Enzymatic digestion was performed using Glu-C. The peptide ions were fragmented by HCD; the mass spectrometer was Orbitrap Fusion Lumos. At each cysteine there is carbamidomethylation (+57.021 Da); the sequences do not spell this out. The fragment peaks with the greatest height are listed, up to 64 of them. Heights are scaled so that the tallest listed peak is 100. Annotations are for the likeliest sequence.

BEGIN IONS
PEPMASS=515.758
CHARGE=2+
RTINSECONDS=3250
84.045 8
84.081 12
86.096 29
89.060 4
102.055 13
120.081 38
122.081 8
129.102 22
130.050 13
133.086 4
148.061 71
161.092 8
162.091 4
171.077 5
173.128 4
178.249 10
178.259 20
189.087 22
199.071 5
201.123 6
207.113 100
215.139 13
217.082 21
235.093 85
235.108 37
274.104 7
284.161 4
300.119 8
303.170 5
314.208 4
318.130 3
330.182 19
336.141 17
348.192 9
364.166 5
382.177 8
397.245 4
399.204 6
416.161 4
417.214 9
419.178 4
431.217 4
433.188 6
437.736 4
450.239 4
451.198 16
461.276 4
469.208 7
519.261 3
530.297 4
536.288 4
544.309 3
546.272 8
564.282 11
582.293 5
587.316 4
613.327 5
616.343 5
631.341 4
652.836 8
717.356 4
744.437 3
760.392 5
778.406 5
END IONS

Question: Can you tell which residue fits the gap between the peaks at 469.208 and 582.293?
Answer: A difference of 113.085 is observed; it matches leucine or isoleucine (L/I), residue mass 113.084.

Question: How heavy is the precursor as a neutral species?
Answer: Subtract 1.00728 from the m/z and multiply the result by 2: 1029.501 Da.

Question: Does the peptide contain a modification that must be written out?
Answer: None.

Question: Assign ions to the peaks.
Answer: immonium E-H2O = 84.045, immonium L/I = 86.096, immonium E = 102.055, immonium F = 120.081, y1-H2O = 130.050, y1 = 148.061, internal TS-CO = 161.092, internal TS-H2O = 171.077, internal SL-CO = 173.128, internal TS = 189.087, internal SL = 201.123, a2 = 207.113, internal LT = 215.139, y2-H2O = 217.082, y2 = 235.093, b2 = 235.108, internal SLL = 314.208, y3-H2O = 318.130, internal FSL-H2O = 330.182, y3 = 336.141, internal FSL = 348.192, b3-H2O = 364.166, b3 = 382.177, y4-H2O = 431.217, b4-H2O = 451.198, internal FSLL = 461.276, b4 = 469.208, b5-H2O = 564.282, b5 = 582.293

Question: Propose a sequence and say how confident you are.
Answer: SFFSLLTSE [0.99]